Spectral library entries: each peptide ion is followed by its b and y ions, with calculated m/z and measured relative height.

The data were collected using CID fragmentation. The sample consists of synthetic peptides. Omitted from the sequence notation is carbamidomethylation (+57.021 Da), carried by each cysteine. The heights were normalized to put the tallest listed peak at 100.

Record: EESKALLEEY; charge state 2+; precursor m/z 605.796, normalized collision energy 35
[182.081, 44] [y1] [259.092, 19] [b2] [311.124, 46] [y2] [329.674, 18] [b6²⁺] [440.166, 77] [y3] [450.737, 4] [b8²⁺] [474.219, 4] [b4] [476.753, 4] [y8²⁺] [515.259, 53] [b9²⁺] [541.274, 51] [y9²⁺]
[545.257, 5] [b5] [553.250, 100] [y4] [658.341, 25] [b6] [666.334, 23] [y5] [737.372, 16] [y6] [771.425, 46] [b7] [865.467, 12] [y7] [900.467, 54] [b8] [952.499, 25] [y8] [1029.510, 44] [b9]

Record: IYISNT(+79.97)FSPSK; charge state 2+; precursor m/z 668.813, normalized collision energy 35
[234.145, 4] [y2] [277.155, 57] [b2] [283.153, 2] [y5²⁺] [331.198, 38] [y3] [390.239, 15] [b3] [418.230, 34] [y4] [430.681, 2] [y7²⁺] [474.197, 1] [y8²⁺] [477.271, 7] [b4] [530.739, 26] [y9²⁺]
[565.298, 25] [y5] [591.314, 8] [b5] [612.271, 27] [y10²⁺] [746.312, 8] [y6] [772.328, 1] [b6] [860.355, 15] [y7] [919.396, 4] [b7] [947.387, 83] [y8] [1006.428, 11] [b8] [1060.471, 100] [y9]
[1103.481, 1] [b9] [1190.513, 3] [b10] [1223.534, 3] [y10]

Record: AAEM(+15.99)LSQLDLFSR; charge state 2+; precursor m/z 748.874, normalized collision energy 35
[262.151, 27] [y2] [272.124, 2] [b3] [409.219, 59] [y3] [419.159, 11] [b4] [522.303, 59] [y4] [532.244, 35] [b5] [613.316, 11] [y10²⁺] [619.276, 17] [b6] [637.330, 74] [y5] [677.837, 25] [y11²⁺]
[713.356, 4] [y12²⁺] [860.418, 41] [b8] [878.473, 39] [y7] [965.505, 100] [y8] [975.445, 23] [b9] [1078.589, 27] [y9] [1088.529, 36] [b10] [1225.625, 10] [y10] [1235.598, 33] [b11] [1322.630, 6] [b12]
[1354.667, 1] [y11]

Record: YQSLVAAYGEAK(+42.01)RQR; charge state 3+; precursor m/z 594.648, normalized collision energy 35
[292.129, 13] [b2] [379.161, 1] [b3] [492.245, 1] [b4] [525.278, 1] [y8²⁺] [560.797, 1] [y9²⁺] [645.849, 11] [y11²⁺] [702.391, 11] [y12²⁺] [745.907, 100] [y13²⁺] [809.937, 4] [y14²⁺]

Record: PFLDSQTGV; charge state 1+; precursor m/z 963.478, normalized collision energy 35
[358.213, 9] [b3] [404.214, 2] [y4] [473.239, 100] [b4] [491.246, 4] [y5] [560.271, 18] [b5] [606.273, 5] [y6] [688.330, 54] [b6] [719.357, 15] [y7] [789.378, 47] [b7] [846.399, 27] [b8]
[866.425, 3] [y8]

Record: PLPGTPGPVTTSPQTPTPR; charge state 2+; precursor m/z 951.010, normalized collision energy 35
[466.266, 4] [b5] [470.272, 2] [y4] [641.344, 2] [y12²⁺] [718.381, 22] [y14²⁺] [768.904, 2] [y15²⁺] [796.431, 4] [y7] [797.415, 1] [y16²⁺] [845.942, 100] [y17²⁺] [883.463, 2] [y8] [902.484, 3] [y18²⁺]
[984.511, 2] [y9] [1085.559, 4] [y10] [1281.680, 3] [y12] [1338.701, 2] [y13] [1435.754, 27] [y14] [1690.876, 1] [y17]

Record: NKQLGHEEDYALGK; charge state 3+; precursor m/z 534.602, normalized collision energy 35
[186.106, 6] [b3²⁺] [204.134, 17] [y2] [243.145, 4] [b2] [317.218, 15] [y3] [339.688, 17] [b6²⁺] [371.204, 13] [b3] [388.255, 13] [y4] [404.209, 25] [b7²⁺] [462.719, 10] [y8²⁺] [468.730, 19] [b8²⁺]
[484.288, 23] [b4] [526.244, 21] [b9²⁺] [541.309, 4] [b5] [551.319, 40] [y5] [559.759, 44] [y10²⁺] [607.775, 17] [b10²⁺] [616.301, 94] [y11²⁺] [643.294, 33] [b11²⁺] [666.346, 27] [y6] [678.368, 19] [b6]
[680.331, 21] [y12²⁺] [699.836, 23] [b12²⁺] [728.347, 8] [b13²⁺] [744.378, 100] [y13²⁺] [795.388, 37] [y7] [924.431, 25] [y8] [1285.581, 2] [b11]

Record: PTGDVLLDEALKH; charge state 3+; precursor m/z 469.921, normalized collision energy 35
[156.077, 15] [y1] [199.108, 15] [b2] [234.650, 4] [y4²⁺] [256.129, 3] [b3] [284.172, 6] [y2] [299.171, 9] [y5²⁺] [356.685, 18] [y6²⁺] [371.156, 25] [b4] [397.256, 15] [y3] [413.227, 32] [y7²⁺]
[470.225, 1] [b5] [519.303, 16] [y9²⁺] [576.817, 16] [y10²⁺] [583.309, 64] [b6] [597.336, 18] [y5] [605.327, 100] [y11²⁺] [626.843, 6] [b12²⁺] [655.851, 64] [y12²⁺] [696.393, 7] [b7] [712.362, 29] [y6]
[811.420, 9] [b8] [825.446, 10] [y7] [938.531, 1] [y8] [940.462, 4] [b9] [1011.499, 2] [b10] [1124.583, 5] [b11]

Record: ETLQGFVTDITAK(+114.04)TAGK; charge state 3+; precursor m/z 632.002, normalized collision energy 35
[204.134, 1] [y2] [309.682, 1] [y5²⁺] [344.182, 2] [b3] [345.201, 2] [y6²⁺] [376.219, 4] [y4] [395.725, 6] [y7²⁺] [452.267, 3] [y8²⁺] [472.240, 1] [b4] [509.780, 4] [y9²⁺] [560.304, 23] [y10²⁺]
[609.838, 38] [y11²⁺] [618.357, 3] [y5] [683.372, 17] [y12²⁺] [689.394, 3] [y6] [711.883, 100] [y13²⁺] [775.912, 18] [y14²⁺] [790.442, 5] [y7] [832.454, 18] [y15²⁺] [903.526, 1] [y8]

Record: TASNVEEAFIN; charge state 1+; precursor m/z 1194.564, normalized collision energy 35
[473.235, 2] [b5] [602.278, 2] [b6] [722.336, 4] [y6] [731.321, 6] [b7] [802.358, 14] [b8] [949.426, 52] [b9] [1062.510, 100] [b10]